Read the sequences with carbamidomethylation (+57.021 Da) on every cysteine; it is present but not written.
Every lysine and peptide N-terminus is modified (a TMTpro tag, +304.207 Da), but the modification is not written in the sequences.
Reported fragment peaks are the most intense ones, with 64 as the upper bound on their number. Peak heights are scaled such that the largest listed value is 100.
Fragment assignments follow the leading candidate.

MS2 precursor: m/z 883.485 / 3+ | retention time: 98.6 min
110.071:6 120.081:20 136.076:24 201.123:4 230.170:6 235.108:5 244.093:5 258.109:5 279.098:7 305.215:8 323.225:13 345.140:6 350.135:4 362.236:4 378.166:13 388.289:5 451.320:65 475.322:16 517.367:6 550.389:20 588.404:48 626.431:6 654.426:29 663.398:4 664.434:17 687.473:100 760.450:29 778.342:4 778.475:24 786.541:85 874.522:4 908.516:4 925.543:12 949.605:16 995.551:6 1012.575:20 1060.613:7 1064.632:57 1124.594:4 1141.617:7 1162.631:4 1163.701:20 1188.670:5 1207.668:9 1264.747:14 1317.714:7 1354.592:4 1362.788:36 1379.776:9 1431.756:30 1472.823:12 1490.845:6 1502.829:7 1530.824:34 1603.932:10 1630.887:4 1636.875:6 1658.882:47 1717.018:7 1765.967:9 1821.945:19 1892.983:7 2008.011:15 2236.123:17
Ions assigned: y1 451.320; y2 550.389; y3 664.434; y4 778.475; y5 925.543; y6 1012.575; y7 1141.617; b1 362.236; b2 475.322; b3 588.404; b4 687.473; b5 786.541; b6 949.605; b7 1064.632; b8 1163.701; b9 1264.747; b10 1379.776; b12 1636.875; y5-NH3 908.516; y6-NH3 995.551; y7-NH3 1124.594; VT internal 201.123; SF internal 235.108; DQ internal 244.093; QE internal 258.109; YD internal 279.098; TDQ internal 345.140; VYD internal 378.166; F immonium 120.081; Y immonium 136.076; whole tag 305.215
Proposed peptide: GIIVVYDVTDQESFNNVK
ID confidence: very strong
Chemical formula: C107[13C]14H192N24[15N]4O37; Explained intensity: 61%; Cleavages seen: 17 of 17; Observed mass: 2647.433 Da; Termini: one end was not made by the enzyme; Stretches of unproven order: none

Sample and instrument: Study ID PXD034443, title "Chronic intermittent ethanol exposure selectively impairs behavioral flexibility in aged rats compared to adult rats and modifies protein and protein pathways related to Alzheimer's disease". Species sampled: Rattus norvegicus. Sample details: material: hippocampus; time: young adult (8 weeks old at start); tmt mix: ethanol gavage and water gavage rats; fraction: 4. The proteins had been digested by trypsin. Note that the instrument was Q Exactive HF.